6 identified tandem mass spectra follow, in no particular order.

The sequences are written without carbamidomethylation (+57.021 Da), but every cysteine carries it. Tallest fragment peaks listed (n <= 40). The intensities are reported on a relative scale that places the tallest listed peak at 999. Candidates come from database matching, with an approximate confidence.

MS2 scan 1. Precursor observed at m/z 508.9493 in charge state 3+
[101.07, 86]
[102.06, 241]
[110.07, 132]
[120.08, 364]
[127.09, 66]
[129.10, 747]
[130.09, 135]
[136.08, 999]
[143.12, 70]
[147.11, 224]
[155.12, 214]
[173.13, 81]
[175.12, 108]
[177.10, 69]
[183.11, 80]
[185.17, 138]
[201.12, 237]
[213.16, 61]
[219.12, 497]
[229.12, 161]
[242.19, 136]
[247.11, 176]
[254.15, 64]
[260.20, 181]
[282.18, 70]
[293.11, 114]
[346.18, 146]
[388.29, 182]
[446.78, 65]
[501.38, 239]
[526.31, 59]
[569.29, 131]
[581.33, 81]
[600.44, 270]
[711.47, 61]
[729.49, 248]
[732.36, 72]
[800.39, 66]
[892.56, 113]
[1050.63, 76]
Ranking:
- M(ox)VVESAYEVIKLK | 99%
Calculated monoisotopic mass: 1523.8269 Da | Intensity explained: 80% | Cleavages seen: 9 of 12 | Precursor neutral mass: 1523.826 Da | Residues the ladder does not order: M1-V2, E4-A6
Identified fragments:
- 136.08: imm(Y)
- 129.10: y1-H2O
- 219.12: a2
- 600.44: y5
- 729.49: y6
- 102.06: imm(E)
- 501.38: y4
- 201.12: internal-VE-CO
- 147.11: y1
- 388.29: y3
- 260.20: y2
- 247.11: b2
- 229.12: internal-VE
- 346.18: b3
- 185.17: internal-VI-CO
- 242.19: y2-H2O
- 130.09: y1-NH3
- 569.29: b6-CH4SO
- 293.11: internal-YE
- 892.56: y7
- 581.33: y10-H2O^2+
- 183.11: b2-CH4SO
- 732.36: b7-CH4SO
- 282.18: b3-CH4SO
- 446.78: y7^2+
- 213.16: internal-VI
- 711.47: y6-H2O

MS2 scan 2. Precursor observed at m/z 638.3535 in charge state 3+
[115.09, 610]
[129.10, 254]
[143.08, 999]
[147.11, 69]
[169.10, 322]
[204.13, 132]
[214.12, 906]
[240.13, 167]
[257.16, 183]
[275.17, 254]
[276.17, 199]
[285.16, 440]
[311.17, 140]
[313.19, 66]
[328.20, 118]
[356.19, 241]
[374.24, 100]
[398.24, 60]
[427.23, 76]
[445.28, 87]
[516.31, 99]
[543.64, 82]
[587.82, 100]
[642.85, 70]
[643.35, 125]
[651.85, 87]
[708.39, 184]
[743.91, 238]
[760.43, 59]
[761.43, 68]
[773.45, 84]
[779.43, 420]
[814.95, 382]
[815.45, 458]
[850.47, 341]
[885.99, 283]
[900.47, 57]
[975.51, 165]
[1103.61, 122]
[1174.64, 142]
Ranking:
- AAAAAAALQAKSDEKAAVAGK | 99%
Calculated monoisotopic mass: 1912.0378 Da | Intensity explained: 87% | Cleavages seen: 17 of 20 | Precursor neutral mass: 1912.039 Da | Residues the ladder does not order: S12-D13, E14-K15
Identified fragments:
- 143.08: b2
- 214.12: b3
- 115.09: a2
- 815.45: y17^2+ isotope
- 285.16: b4
- 779.43: y16^2+
- 814.95: y17^2+
- 850.47: y18^2+
- 885.99: y19^2+
- 275.17: y3
- 129.10: y1-H2O
- 356.19: b5
- 743.91: y15^2+
- 708.39: y14^2+
- 257.16: y3-H2O
- 975.51: y10
- 1174.64: y12
- 204.13: y2
- 643.35: y13-NH3^2+
- 1103.61: y11
- 328.20: a5
- 587.82: y12^2+
- 374.24: y4
- 516.31: y6
- 651.85: y13^2+
- 445.28: y5
- 773.45: y8
- 427.23: b6
- 642.85: y13-H2O^2+
- 147.11: y1
- 313.19: internal-ALQ

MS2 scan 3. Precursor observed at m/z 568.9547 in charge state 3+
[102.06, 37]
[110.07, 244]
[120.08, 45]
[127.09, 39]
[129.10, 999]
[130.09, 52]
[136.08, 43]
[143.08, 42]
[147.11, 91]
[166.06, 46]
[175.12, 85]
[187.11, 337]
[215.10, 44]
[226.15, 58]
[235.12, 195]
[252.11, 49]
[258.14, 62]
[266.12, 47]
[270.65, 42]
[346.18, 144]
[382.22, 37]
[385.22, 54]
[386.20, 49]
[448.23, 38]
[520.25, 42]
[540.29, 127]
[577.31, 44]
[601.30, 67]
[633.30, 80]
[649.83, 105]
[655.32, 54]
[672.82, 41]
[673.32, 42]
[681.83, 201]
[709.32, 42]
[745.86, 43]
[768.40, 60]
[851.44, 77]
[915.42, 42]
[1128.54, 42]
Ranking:
- DVKPHNVM(ox)IDHQQK | 99%
Calculated monoisotopic mass: 1703.8413 Da | Intensity explained: 87% | Cleavages seen: 10 of 13 | Precursor neutral mass: 1703.842 Da | Residues the ladder does not order: D1-V2, H11-Q13
Identified fragments:
- 129.10: y1-H2O
- 187.11: a2
- 110.07: imm(H)
- 681.83: y11^2+
- 235.12: internal-PH
- 346.18: b6^2+
- 540.29: y4
- 649.83: y11-CH4SO^2+
- 147.11: y1
- 633.30: y10^2+
- 851.44: y7-CH4SO
- 601.30: y10-CH4SO^2+
- 258.14: y2-NH3
- 768.40: y6
- 226.15: internal-KP
- 385.22: y3-H2O
- 655.32: y5
- 130.09: y1-NH3
- 386.20: y3-NH3
- 252.11: internal-HN
- 266.12: internal-HQ
- 215.10: b2
- 577.31: b5
- 1128.54: y9
- 915.42: y7
- 270.65: y4^2+
- 673.32: y11-NH3^2+
- 672.82: y11-H2O^2+
- 448.23: internal-PHNV

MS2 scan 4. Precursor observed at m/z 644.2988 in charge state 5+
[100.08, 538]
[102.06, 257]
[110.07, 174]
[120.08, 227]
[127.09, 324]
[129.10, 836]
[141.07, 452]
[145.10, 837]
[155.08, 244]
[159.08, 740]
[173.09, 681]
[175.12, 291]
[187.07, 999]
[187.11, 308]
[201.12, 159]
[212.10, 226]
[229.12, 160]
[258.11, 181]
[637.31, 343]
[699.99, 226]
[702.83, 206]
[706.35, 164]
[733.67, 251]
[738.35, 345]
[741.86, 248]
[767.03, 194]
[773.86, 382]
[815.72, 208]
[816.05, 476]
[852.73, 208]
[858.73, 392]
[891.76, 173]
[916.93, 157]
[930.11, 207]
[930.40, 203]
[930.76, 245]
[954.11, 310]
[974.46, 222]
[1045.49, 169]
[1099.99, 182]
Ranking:
- ATGEADVEFVTHEDAVAAMSKDKNNM(ox)QHR | 85%
- ATGEADVEFVTHEDAVAAM(ox)SKDKNNMQHR | 5%
Calculated monoisotopic mass: 3216.4564 Da | Intensity explained: 70% | Cleavages seen: 11 of 28 | Precursor neutral mass: 3216.458 Da | Residues the ladder does not order: A1-T2, G3-D6, F9-V10, H12-V16, S20-H28
Identified fragments (best match):
- 187.07: internal-GE
- 145.10: a2
- 159.08: internal-TG
- 173.09: b2
- 816.05: y21^3+ isotope
- 141.07: internal-TG-H2O
- 858.73: y22^3+
- 773.86: y13^2+
- 738.35: y12^2+
- 637.31: y10^2+
- 175.12: y1
- 102.06: imm(E)
- 733.67: y19^3+
- 741.86: y13-CH4SO^2+
- 155.08: b2-H2O
- 120.08: imm(F)
- 699.99: y18^3+
- 212.10: b3-H2O
- 815.72: y21^3+
- 702.83: y11^2+
- 1099.99: y19^2+
- 258.11: internal-GEA
- 110.07: imm(H)
- 891.76: y23^3+
- 706.35: y12-CH4SO^2+
- 229.12: internal-VE
- 201.12: internal-VT

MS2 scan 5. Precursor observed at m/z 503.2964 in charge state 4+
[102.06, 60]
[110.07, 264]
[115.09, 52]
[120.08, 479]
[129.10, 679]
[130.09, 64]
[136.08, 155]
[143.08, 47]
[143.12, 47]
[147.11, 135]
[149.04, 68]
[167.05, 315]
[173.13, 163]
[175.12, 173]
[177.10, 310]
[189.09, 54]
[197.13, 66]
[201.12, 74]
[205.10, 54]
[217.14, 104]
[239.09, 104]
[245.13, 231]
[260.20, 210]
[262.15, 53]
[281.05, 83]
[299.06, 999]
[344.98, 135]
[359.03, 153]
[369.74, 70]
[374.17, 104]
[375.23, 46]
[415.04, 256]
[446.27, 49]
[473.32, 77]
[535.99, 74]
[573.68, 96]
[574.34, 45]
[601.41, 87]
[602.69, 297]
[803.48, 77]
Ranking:
- GFSLEELRVAGIHKKVAR | 90%
Calculated monoisotopic mass: 2009.1534 Da | Intensity explained: 32% | Cleavages seen: 7 of 17 | Precursor neutral mass: 2009.156 Da | Residues the ladder does not order: G1-F2, E5-I12, K15-A17
Identified fragments:
- 120.08: imm(F)
- 177.10: a2
- 602.69: y16^3+
- 110.07: imm(H)
- 175.12: y1
- 573.68: y15^3+
- 601.41: y5
- 803.48: y14^2+
- 473.32: y4
- 535.99: y14^3+
- 369.74: y6^2+
- 102.06: imm(E)
- 205.10: b2

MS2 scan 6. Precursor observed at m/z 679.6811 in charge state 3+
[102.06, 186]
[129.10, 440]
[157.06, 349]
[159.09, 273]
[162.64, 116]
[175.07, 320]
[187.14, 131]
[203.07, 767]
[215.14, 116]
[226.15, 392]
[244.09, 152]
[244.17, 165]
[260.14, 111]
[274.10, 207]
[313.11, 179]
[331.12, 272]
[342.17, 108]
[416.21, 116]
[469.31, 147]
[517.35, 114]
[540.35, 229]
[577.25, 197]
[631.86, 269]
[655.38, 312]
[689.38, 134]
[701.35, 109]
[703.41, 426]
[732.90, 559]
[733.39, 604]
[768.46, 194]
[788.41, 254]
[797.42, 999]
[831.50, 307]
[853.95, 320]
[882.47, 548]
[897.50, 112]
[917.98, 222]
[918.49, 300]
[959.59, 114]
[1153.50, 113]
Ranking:
- SDAGLESDTAMKKGETLRK | 99%
Calculated monoisotopic mass: 2036.0208 Da | Intensity explained: 66% | Cleavages seen: 11 of 18 | Precursor neutral mass: 2036.021 Da | Residues the ladder does not order: S1-D2, T9-M11, G14-E15, T16-K19
Identified fragments:
- 797.42: y14^2+
- 203.07: b2
- 732.90: y13^2+
- 882.47: y16^2+
- 129.10: y1-H2O
- 703.41: y6
- 853.95: y15^2+
- 175.07: a2
- 831.50: y7
- 331.12: b4
- 631.86: y11^2+
- 788.41: y14-H2O^2+
- 917.98: y17^2+
- 274.10: b3
- 102.06: imm(E)
- 313.11: b4-H2O
- 244.09: internal-DAG
- 689.38: y12^2+
- 187.14: internal-TL-CO
- 215.14: internal-TL
- 416.21: internal-KGET
- 959.59: y8
- 517.35: y4
- 260.14: internal-MK

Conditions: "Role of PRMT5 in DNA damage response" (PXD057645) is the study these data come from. Sample source (organism): Homo sapiens. enzyme=trypsin. MS instrument: Orbitrap Exploris 240 | fragmentation: HCD.